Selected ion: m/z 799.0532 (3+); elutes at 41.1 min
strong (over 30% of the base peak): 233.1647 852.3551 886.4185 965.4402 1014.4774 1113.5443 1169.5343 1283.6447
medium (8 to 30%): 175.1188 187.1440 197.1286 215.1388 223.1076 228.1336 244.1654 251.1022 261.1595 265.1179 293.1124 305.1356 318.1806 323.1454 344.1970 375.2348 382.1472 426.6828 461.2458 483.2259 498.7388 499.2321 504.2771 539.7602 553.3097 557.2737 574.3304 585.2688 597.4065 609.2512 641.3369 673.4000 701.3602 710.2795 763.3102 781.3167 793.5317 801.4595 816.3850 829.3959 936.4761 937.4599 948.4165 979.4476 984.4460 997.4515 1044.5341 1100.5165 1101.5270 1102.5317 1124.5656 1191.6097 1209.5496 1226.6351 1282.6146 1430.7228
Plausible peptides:
1) NAHGDNTAALFGIVQGGMHESLR (confidence 90%)
PTMs: none
Molecular formula: C101H159N33O33S
Monoisotopic mass: 2394.1499 Da
Bond coverage: 15 of 22
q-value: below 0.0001
Order taken from the database: N1-H3, G4-T7, G17-M18, S21-L22
Peak identities: y1 175.1188, internal VQ 228.1336, internal LF-28 233.1647, internal LF 261.1595, b3-18 305.1356, internal LFG 318.1806, b3 323.1454, y3 375.2348, b9(2+) 426.6828, b10(2+) 483.2259, y9-18(2+) 498.7388, y9-17(2+) 499.2321, y4 504.2771, y10(2+) 557.2737, b12(2+) 585.2688, y5 641.3369, b7 710.2795, b8-18 763.3102, b8 781.3167, y7 829.3959, b9 852.3551, y8 886.4185, b10-17 948.4165, b10 965.4402, y9-17 997.4515, y9 1014.4774, y10 1113.5443, b12 1169.5343, y11 1226.6351, b13 1282.6146, y12 1283.6447, y13 1430.7228
Looks chimeric with: TLIEDNHIPEDTTIQVLTQGR (3+), giving b2 215.1388, y4 461.2458, y5 574.3304, y6 673.4000, y7 801.4595, b8 936.4761

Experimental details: Protease used: trypsin. The spectra were recorded on Q Exactive.